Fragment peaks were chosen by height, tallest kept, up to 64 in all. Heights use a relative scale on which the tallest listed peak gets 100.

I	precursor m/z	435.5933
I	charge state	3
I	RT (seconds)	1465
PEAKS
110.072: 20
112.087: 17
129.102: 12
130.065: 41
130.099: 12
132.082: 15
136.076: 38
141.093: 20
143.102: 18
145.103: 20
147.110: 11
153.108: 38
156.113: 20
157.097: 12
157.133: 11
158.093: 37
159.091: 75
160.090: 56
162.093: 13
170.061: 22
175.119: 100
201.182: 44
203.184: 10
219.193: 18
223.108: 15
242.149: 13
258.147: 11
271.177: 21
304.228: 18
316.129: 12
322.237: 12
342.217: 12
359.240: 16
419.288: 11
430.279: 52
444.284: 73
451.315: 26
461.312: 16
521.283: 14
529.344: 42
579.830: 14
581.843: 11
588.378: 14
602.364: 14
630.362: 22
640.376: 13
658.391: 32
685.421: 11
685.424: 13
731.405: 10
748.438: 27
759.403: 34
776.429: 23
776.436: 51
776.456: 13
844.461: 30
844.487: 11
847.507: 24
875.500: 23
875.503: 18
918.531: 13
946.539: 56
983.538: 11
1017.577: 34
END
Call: [+304.2054]-RWEVAALR
Certainty: firm
PTMs: an iTRAQ 8-plex tag on the N-terminus
Calculated mass: 1303.7668 Da
Mass error: -6.6 ppm
Intensity explained: 48%
Backbone bonds with an ion: 7 of 7
Neutral mass: 1303.758 Da
Annotation: 175.119 -> y1+, 359.240 -> y3+, 430.279 -> y4+, 529.344 -> y5+, 658.391 -> y6+, 844.461 -> y7+, 461.312 -> b1+, 776.436 -> b3+, 875.503 -> b4+, 946.539 -> b5+, 1017.577 -> b6+, 158.093 -> y1-NH3+, 271.177 -> y2-NH3+, 342.217 -> y3-NH3+, 640.376 -> y6-H2O+, 630.362 -> b2-NH3+, 759.403 -> b3-NH3+, 748.438 -> a3+, 847.507 -> a4+, 242.149 -> internal VAA, 316.129 -> internal WE, 112.087 -> imm. R-NH3, 159.091 -> imm. W

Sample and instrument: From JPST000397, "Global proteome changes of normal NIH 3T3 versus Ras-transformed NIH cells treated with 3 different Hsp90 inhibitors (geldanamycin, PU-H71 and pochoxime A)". The sample was obtained from Mus musculus. Sample conditions: material: cultured fibroblast cells; time: 24 h treatment; medium: DMEM with 10% fetal bovine serum; mixed in run: normal NIH-3T3 and Ras-transformed NIH-3T3 cells treated with vehicle (DMSO), geldanamycin, PU-H71 or pochoxime A. Proteins were proteolysed with trypsin. Recorded on TripleTOF 5600.